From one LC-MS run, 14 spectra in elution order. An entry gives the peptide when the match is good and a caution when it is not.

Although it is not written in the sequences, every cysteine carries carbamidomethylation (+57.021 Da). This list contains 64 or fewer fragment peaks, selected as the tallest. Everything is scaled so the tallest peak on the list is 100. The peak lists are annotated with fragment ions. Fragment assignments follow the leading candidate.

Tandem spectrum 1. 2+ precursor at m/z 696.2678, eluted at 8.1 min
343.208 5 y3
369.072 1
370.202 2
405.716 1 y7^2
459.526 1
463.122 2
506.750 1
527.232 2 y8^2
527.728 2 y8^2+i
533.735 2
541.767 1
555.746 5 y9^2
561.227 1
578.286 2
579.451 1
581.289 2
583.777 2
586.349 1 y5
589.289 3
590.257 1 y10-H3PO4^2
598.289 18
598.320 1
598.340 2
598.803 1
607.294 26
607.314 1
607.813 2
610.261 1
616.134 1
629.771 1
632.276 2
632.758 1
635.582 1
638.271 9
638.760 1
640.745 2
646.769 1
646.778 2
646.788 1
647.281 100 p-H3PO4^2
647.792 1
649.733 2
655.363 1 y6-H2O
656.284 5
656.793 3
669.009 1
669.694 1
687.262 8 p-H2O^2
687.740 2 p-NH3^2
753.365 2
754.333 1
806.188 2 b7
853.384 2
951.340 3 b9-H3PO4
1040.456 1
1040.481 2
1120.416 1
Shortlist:
#1 GGS[Phospho]GY[Phospho]HSRSPAR (tentative)
#2 GGS[Phospho]GYHSRS[Phospho]PAR (speculative)
#3 GGS[Phospho]GYHS[Phospho]RSPAR (speculative)
The doubt is over which residue is modified.

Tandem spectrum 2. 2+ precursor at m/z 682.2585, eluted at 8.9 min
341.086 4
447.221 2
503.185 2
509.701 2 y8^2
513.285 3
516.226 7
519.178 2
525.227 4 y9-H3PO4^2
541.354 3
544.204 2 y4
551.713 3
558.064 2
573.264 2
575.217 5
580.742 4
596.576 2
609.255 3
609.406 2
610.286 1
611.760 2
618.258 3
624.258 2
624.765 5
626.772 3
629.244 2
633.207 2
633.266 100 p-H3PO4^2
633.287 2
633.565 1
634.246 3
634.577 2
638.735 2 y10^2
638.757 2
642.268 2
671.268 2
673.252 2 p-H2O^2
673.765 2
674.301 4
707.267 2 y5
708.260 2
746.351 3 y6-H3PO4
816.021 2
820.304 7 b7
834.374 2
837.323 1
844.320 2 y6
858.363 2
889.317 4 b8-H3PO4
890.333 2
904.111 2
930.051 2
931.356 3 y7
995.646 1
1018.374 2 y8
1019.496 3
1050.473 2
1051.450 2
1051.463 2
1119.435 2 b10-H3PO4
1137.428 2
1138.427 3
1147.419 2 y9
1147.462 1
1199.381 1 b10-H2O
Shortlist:
#1 SEESSHYS[Phospho]TEK (fair)
#2 SEESSHYST[Phospho]EK (speculative)
The doubt is over which residue is modified.

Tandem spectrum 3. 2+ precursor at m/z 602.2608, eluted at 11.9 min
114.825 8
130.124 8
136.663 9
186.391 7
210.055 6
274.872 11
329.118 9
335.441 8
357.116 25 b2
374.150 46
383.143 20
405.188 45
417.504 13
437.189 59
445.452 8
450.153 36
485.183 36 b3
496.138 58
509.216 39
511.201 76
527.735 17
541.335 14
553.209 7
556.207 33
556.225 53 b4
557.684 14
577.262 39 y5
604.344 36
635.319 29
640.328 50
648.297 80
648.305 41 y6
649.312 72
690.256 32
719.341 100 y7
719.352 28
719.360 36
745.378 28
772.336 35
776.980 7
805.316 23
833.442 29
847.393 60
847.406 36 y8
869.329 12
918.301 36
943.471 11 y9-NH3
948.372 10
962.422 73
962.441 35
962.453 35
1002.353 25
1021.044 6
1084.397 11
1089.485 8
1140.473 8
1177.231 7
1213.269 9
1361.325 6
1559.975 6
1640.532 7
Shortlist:
#1 Y[Phospho]LQAASNNSR (good)

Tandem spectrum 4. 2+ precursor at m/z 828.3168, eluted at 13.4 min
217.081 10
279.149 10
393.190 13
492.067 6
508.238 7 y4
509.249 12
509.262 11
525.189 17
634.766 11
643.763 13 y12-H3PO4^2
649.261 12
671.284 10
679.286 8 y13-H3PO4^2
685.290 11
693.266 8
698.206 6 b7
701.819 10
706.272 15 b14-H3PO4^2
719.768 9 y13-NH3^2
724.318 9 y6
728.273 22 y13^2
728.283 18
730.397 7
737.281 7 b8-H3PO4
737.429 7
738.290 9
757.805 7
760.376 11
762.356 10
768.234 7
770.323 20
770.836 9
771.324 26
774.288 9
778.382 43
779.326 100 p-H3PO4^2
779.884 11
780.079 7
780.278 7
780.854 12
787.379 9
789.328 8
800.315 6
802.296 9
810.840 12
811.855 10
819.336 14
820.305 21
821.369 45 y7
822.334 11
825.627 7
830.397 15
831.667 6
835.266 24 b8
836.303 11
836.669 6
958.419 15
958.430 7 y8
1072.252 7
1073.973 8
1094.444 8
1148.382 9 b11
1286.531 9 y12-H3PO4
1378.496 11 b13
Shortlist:
#1 AEASS[Phospho]GDHPTDTEMK (tentative)
#2 AEAS[Phospho]SGDHPTDTEMK (tentative)
The doubt is over which residue is modified.

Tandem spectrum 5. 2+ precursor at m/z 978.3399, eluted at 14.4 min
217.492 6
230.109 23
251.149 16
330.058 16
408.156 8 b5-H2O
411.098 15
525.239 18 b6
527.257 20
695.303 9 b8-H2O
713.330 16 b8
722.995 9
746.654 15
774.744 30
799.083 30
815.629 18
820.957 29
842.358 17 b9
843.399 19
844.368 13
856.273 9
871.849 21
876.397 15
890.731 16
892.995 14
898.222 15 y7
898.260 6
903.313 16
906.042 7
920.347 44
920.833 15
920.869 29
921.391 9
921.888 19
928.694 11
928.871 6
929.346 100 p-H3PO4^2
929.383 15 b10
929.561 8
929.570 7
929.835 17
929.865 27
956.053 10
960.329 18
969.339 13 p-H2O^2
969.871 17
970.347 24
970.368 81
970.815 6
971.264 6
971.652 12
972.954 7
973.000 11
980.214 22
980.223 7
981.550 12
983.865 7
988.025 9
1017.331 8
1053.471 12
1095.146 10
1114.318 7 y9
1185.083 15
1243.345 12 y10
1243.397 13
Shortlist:
#1 GGHSSVSTESESSS[Phospho]FHS[Phospho]S (speculative)
#2 GGHSSVSTESES[Phospho]SSFHS[Phospho]S (speculative)
#3 GGHSSVSTESESSSFHS[Phospho]S[Phospho] (speculative)
#4 GGHSSVSTESESS[Phospho]SFHS[Phospho]S (speculative)
The doubt is over which residue is modified.

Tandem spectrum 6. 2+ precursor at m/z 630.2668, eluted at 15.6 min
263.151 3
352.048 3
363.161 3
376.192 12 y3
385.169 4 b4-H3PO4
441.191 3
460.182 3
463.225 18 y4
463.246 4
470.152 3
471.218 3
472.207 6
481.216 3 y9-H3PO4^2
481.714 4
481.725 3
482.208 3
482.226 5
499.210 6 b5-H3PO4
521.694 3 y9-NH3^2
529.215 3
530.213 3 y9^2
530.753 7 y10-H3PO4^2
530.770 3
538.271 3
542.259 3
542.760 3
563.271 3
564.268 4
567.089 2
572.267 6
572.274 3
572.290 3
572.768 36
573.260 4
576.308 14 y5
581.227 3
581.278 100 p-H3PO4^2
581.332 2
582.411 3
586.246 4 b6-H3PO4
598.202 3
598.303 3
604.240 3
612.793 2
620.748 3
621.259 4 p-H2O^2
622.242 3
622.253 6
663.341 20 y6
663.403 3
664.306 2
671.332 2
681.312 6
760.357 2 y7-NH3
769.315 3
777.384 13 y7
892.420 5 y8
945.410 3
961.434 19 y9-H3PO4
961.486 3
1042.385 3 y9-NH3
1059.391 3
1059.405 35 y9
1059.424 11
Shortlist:
#1 TVS[Phospho]DNSLSNSR (firm)

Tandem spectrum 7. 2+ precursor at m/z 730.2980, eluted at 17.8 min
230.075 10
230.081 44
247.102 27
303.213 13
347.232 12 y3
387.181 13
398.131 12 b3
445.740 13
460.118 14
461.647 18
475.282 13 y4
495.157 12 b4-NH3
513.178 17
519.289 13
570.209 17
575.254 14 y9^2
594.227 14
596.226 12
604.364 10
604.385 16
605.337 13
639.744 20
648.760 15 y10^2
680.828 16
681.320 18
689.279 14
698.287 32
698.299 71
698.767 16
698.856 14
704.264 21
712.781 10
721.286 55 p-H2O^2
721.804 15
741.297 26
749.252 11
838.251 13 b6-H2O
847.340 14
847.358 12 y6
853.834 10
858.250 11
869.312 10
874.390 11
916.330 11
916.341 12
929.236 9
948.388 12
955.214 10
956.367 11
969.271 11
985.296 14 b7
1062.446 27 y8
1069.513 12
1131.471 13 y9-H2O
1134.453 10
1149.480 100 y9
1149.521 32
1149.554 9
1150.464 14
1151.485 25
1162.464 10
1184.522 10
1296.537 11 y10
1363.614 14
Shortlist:
#1 YM[Oxidation]SNTY[Phospho]EQLSK (firm)

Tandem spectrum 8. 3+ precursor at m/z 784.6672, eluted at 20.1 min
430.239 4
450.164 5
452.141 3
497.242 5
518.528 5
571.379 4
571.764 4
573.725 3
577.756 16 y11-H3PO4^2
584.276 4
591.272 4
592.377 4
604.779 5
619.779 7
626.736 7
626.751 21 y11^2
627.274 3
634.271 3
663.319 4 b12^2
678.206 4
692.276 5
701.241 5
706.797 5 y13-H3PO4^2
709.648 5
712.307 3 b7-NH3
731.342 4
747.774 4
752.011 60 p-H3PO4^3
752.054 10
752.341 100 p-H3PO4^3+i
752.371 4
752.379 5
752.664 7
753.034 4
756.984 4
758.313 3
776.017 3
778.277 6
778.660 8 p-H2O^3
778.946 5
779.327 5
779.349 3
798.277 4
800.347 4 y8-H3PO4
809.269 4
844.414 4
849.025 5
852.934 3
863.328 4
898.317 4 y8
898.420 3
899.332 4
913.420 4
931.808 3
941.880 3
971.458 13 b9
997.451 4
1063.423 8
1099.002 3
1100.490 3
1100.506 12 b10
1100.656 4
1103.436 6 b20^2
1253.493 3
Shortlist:
#1 ARPMEGSLEEPQETSHS[Phospho]GSDK (speculative)
#2 ARPMEGSLEEPQETS[Phospho]HSGSDK (speculative)
#3 ARPMEGSLEEPQETSHSGS[Phospho]DK (speculative)
#4 ARPMEGSLEEPQET[Phospho]SHSGSDK (speculative)
The doubt is over which residue is modified.

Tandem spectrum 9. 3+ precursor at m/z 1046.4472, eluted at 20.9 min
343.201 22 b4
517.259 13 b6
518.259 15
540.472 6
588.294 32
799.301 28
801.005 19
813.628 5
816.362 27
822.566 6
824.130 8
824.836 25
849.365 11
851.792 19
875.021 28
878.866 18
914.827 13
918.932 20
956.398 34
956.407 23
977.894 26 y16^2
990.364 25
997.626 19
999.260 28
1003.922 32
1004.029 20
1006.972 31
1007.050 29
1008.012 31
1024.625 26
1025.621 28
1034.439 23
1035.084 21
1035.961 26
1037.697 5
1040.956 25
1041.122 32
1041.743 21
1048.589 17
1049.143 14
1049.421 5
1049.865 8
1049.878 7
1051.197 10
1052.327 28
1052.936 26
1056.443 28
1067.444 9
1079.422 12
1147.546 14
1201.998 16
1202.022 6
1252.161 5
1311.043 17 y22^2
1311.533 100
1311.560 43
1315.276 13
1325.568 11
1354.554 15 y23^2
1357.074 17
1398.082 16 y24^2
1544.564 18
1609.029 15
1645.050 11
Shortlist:
#1 SLAASSPPPCSQPSQCPEEKPQESS[Phospho]PM[Oxidation]K (tentative)
#2 SLAASSPPPCSQPSQCPEEKPQES[Phospho]SPM[Oxidation]K (speculative)
The doubt is over which residue is modified.

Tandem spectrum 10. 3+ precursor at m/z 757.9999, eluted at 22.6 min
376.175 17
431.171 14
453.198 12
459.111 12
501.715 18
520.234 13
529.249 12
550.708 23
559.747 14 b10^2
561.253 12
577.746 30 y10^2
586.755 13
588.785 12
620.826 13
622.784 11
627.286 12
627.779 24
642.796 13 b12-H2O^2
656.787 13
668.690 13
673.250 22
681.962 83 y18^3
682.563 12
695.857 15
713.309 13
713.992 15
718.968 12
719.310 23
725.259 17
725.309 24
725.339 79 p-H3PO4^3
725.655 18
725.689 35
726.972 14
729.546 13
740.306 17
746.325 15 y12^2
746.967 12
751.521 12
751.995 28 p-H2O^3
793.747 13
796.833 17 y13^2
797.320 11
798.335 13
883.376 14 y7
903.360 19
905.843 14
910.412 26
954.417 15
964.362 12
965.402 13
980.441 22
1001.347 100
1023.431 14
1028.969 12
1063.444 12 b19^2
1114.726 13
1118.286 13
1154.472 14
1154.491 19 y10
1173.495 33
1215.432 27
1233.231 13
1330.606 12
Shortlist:
#1 VEHGSGLTRT[Phospho]PSSEEIS[Phospho]PTK (speculative)
#2 VEHGS[Phospho]GLTRTPSSEEIS[Phospho]PTK (speculative)
#3 VEHGSGLT[Phospho]RTPSSEEIS[Phospho]PTK (speculative)
#4 VEHGSGLTRT[Phospho]PSS[Phospho]EEISPTK (speculative)
The doubt is over which residue is modified.

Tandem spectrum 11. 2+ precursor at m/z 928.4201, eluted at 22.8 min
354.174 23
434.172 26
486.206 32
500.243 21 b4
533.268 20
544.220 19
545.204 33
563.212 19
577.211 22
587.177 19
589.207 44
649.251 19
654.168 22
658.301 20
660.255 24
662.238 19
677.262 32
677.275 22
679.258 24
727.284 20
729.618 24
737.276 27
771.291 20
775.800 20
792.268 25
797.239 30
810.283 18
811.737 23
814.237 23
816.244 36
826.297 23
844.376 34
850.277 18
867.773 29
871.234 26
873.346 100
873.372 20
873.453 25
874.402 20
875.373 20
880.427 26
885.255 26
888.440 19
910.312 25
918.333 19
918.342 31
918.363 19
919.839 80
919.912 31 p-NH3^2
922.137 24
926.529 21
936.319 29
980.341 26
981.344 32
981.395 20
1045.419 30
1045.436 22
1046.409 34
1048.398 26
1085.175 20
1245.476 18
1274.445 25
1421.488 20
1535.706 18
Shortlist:
#1 RLDDQES[Phospho]PVYAAQQR (tentative)
#2 RLDDQESPVY[Phospho]AAQQR (speculative)
The doubt is over which residue is modified.

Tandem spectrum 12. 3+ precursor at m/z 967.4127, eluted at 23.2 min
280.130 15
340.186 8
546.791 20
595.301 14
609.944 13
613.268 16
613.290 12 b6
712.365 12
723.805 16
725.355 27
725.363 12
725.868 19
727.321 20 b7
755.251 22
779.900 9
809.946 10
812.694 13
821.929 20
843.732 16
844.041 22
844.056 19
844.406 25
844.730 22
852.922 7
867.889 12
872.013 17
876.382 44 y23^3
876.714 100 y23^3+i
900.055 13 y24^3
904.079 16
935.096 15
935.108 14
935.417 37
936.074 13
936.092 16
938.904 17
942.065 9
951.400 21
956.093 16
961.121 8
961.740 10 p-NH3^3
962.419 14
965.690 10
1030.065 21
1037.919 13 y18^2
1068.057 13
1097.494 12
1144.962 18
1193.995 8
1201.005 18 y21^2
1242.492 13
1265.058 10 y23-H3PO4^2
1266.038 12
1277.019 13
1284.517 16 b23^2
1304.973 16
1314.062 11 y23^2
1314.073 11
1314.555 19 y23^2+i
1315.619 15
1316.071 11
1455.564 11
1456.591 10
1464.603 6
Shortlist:
#1 DSAPELNVS[Phospho]SSETEEDKEEAKPDGEK (speculative)
#2 DSAPELNVSSS[Phospho]ETEEDKEEAKPDGEK (speculative)
#3 DSAPELNVSS[Phospho]SETEEDKEEAKPDGEK (speculative)
#4 DSAPELNVSSSET[Phospho]EEDKEEAKPDGEK (speculative)
The doubt is over which residue is modified.

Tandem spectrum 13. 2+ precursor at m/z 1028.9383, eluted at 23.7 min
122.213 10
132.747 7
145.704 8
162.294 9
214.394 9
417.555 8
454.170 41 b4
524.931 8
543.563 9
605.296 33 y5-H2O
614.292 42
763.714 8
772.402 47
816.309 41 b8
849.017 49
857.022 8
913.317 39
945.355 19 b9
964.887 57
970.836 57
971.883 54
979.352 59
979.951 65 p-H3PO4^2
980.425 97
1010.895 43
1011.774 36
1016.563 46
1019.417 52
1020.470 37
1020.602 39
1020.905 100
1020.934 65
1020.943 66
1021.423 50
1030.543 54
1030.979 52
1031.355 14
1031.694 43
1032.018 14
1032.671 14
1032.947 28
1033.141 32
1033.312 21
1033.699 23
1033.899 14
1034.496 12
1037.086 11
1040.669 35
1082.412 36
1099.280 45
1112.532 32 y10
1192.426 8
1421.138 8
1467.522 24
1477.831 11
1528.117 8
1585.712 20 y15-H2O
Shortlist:
#1 NHSDSSTSESEVSSVS[Phospho]PLK (tentative)
#2 NHSDSSTSESEVSS[Phospho]VSPLK (speculative)
#3 NHSDSSTSESEVS[Phospho]SVSPLK (speculative)
The doubt is over which residue is modified.

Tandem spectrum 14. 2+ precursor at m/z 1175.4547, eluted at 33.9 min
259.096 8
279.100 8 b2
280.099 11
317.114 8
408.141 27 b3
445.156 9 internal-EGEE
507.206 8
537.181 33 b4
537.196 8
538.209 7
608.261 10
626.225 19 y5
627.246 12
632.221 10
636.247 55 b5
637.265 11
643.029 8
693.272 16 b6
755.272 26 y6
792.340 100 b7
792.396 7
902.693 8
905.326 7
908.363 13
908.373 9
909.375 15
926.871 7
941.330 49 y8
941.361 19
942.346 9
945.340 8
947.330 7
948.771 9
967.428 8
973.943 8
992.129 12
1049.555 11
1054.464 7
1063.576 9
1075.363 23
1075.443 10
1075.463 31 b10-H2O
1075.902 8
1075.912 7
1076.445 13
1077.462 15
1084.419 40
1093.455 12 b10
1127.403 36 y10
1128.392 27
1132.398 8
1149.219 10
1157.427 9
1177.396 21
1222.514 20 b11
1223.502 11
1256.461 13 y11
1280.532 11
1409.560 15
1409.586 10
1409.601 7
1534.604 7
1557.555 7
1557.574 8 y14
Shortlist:
#1 DYEEVGVDSVEGEGEEEGEEY selected as M+1 (good)

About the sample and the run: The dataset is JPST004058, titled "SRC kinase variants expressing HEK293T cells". The analysed material came from Homo sapiens. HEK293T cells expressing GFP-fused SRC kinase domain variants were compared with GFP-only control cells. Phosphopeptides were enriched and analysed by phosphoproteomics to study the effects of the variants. Conditions of this sample: strain: HEK293T; material: cell lysate; extract: TiO2 phosphopeptide enrichment. Peptides were generated by digestion with trypsin.